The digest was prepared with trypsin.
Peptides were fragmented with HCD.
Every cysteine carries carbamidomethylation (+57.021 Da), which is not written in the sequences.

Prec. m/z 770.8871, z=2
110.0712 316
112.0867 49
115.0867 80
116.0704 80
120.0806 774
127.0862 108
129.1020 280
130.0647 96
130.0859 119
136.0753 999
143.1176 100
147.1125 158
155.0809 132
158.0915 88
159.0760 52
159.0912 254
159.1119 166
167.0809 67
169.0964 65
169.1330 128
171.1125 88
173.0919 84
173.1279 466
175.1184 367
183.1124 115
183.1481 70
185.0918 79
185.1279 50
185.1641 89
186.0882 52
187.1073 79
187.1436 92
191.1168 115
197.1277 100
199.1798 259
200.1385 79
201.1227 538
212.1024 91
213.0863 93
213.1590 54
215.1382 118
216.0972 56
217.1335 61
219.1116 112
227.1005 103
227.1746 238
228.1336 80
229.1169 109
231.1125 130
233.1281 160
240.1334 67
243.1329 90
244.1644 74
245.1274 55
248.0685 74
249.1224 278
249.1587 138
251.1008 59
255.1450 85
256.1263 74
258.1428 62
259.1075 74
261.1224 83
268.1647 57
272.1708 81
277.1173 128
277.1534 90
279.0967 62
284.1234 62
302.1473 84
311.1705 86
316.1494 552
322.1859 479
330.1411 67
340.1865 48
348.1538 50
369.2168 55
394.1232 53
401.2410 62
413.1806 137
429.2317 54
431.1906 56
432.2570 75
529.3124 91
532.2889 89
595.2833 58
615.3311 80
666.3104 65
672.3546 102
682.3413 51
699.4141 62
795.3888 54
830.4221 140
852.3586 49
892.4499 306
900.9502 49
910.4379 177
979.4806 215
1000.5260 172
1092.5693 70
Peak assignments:
y1 +R	175.1184
y2 +F	322.1859
y5 +ASD	595.2833
y8 +PSL	892.4499
y9 +S	979.4806
y10 +L	1092.5693
b2 +EF	277.1173
b3 +A	348.1538
y1-NH3	158.0915
b2-H2O	259.1075
b3-H2O	330.1411
b4-H2O	431.1906
a2	249.1224
imm(R-NH3)	112.0867
imm(F)	120.0806
Peptide matches: {"EFATLSPSLASDFR": 0.99}
PTMs: none
Elemental formula: C69H105N17O23
Error: +1.8 ppm
Intensity explained: 22%
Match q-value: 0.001
Apparently also in the isolation window: SIDIIGLGTGPELEK (2+, m/z 771.42): y1 147.1125, b2 201.1227, b3 316.1494, b4 429.2317, y5 615.3311, y6 672.3546, y8 830.4221, y10 1000.5260